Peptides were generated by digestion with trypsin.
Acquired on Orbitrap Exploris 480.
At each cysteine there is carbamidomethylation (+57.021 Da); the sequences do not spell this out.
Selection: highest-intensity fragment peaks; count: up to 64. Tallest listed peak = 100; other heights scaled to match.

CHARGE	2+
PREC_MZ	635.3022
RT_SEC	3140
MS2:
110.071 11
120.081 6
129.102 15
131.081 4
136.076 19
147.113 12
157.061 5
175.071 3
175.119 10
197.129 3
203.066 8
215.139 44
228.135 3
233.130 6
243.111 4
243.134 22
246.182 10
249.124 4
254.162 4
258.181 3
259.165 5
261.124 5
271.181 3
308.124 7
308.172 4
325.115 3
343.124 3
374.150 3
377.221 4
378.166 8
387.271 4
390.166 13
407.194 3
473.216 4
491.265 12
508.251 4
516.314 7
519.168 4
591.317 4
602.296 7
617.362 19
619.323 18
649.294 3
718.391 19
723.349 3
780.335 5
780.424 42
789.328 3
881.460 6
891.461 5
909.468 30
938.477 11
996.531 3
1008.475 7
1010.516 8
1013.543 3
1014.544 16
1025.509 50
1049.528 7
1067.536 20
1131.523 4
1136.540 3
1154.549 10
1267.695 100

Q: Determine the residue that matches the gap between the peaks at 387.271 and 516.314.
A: The spacing comes out at 129.043. That corresponds to glutamate (E), residue mass 129.043.

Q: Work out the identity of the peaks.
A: Imm-Y (136.076); a2 (175.071); y1 (175.119); b2 (203.066); b4-H2O (343.124); y3 (387.271); y4 (516.314); y5 (617.362); y6 (780.424); y7-H2O (891.461); y7 (909.468); y8 (1010.516); y9-H2O (1049.528); y9 (1067.536)

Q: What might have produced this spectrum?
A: SDGTEYTELVR, probability 99%

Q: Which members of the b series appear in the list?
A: b2.

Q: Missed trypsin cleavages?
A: Count: 0.

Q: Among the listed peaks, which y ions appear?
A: y1, y3, y4, y5, y6, y7, y8 and y9.

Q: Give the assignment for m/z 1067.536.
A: The signal at m/z 1067.536 is annotated y9: the last 9 residues (GTEYTELVR), charge 1+.